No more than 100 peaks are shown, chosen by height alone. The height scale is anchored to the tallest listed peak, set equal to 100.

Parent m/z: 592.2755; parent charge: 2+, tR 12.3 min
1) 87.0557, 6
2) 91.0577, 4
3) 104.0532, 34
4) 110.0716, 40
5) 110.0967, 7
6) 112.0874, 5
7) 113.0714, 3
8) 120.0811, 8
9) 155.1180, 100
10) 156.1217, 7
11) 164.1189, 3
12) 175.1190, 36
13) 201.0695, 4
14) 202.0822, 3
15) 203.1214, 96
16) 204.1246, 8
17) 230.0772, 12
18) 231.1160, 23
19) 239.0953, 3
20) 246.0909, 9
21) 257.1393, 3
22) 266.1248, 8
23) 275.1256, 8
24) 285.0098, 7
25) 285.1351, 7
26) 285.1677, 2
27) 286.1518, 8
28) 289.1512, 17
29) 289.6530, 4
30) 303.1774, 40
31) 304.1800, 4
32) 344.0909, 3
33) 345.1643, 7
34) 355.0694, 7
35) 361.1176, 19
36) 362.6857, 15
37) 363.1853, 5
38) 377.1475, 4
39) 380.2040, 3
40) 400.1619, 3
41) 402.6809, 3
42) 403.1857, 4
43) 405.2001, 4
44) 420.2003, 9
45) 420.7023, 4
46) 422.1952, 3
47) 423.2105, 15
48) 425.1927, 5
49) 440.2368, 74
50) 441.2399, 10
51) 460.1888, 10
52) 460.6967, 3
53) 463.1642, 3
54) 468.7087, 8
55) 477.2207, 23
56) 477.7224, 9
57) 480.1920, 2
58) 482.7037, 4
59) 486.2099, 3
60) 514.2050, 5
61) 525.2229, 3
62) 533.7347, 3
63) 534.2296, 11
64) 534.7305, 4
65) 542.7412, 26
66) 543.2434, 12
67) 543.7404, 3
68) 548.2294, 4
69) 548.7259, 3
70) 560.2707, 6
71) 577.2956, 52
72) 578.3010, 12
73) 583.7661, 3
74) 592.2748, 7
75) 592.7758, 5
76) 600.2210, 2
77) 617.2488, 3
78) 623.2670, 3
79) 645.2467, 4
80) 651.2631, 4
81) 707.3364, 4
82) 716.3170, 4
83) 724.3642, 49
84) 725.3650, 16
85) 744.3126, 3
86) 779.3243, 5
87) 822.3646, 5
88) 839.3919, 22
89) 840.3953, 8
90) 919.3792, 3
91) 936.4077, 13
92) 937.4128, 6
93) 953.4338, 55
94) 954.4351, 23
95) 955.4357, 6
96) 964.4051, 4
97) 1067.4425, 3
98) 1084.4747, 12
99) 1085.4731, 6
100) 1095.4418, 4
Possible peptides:
1) VMNDFHHQR, high, 99%
PTMs: none
Chemical formula: C50H74N18O14S
Error: +1.0 ppm
Intensity explained: 81%
Bonds covered: 8 of 8
Neutral mass: 1182.536 Da
Order not fixed by the main ion series: none
Assignments: 87.06 = immonium N; 104.05 = immonium M; 110.07 = immonium H; 112.09 = immonium R-NH3; 120.08 = immonium F; 175.12 = y(1); 202.08 = internal ND-CO; 203.12 = a(2); 204.12 = a(2) iso1; 230.08 = internal ND; 231.12 = b(2); 246.09 = internal MN; 257.14 = internal FH-CO; 266.12 = internal HQ; 275.13 = internal HH; 285.14 = internal FH; 285.17 = y(2)-H2O; 286.15 = y(2)-NH3; 289.15 = y(4)++; 289.65 = y(4)++ iso1; 303.18 = y(2); 304.18 = y(2) iso1; 361.12 = internal MND; 362.69 = y(5)++; 363.19 = y(5)++ iso1; 377.15 = internal NDF; 400.16 = internal DFH; 403.19 = internal HHQ; 420.20 = y(6)++; 420.70 = y(6)++ iso1; 422.20 = internal FHH; 423.21 = y(3)-NH3; 440.24 = y(3); 441.24 = y(3) iso1; 460.19 = b(4); 468.71 = y(7)-NH3++; 477.22 = y(7)++; 477.72 = y(7)++ iso1; 514.21 = internal NDFH; 533.73 = y(8)-H2O++; 534.23 = y(8)-NH3++; 534.73 = y(8)-NH3++ iso1; 542.74 = y(8)++; 543.24 = y(8)++ iso1; 543.74 = y(8)++ iso2; 560.27 = y(4)-NH3; 577.30 = y(4); 578.30 = y(4) iso1; 583.77 = parent-NH3++; 592.27 = parent++; 592.78 = parent++ iso1; 707.34 = y(5)-NH3; 716.32 = a(6); 724.36 = y(5); 725.37 = y(5) iso1; 744.31 = b(6); 822.36 = y(6)-NH3; 839.39 = y(6); 840.40 = y(6) iso1; 936.41 = y(7)-NH3; 937.41 = y(7)-NH3 iso1; 953.43 = y(7); 954.44 = y(7) iso1; 955.44 = y(7) iso2; 1067.44 = y(8)-NH3; 1084.47 = y(8); 1085.47 = y(8) iso1

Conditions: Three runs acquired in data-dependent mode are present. Digestion enzyme: trypsin. Fragmented using HCD.